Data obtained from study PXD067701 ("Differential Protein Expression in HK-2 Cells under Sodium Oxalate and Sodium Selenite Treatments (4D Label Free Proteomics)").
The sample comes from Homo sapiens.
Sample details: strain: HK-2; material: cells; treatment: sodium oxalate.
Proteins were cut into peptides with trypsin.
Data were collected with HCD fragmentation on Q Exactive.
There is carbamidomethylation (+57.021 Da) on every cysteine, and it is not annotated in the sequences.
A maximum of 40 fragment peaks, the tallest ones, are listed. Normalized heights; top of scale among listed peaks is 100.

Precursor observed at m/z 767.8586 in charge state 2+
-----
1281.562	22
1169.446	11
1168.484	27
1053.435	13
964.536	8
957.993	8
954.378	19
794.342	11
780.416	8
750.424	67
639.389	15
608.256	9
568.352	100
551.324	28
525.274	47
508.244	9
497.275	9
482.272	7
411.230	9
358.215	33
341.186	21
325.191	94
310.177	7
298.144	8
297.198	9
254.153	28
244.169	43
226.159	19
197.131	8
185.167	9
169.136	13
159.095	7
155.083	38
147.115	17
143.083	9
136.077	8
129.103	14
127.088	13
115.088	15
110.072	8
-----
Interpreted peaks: 147.115 (y1), 608.256 (y6), 794.342 (y7), 954.378 (y8), 1053.435 (y9), 1168.484 (y10), 1281.562 (y11), 155.083 (b2), 254.153 (b3), 482.272 (b5), 129.103 (y1-H2O), 127.088 (a2), 226.159 (a3), 159.095 (imm. W)
Peptide matches:
1. GPVLDVCWSDDGSK, 0.99
Calculated mass: 1533.6770 Da
Precursor mass error: +16.7 ppm
Matched intensity: 29%
Bond coverage: 8 of 13
Source protein: mRNA export factor RAE1 (RAE1, P78406)
Species: Homo sapiens
Measured neutral mass: 1533.703 Da
Cleavage: one end was not made by the enzyme
Order not fixed by the main ion series: G1-P2, S9-S13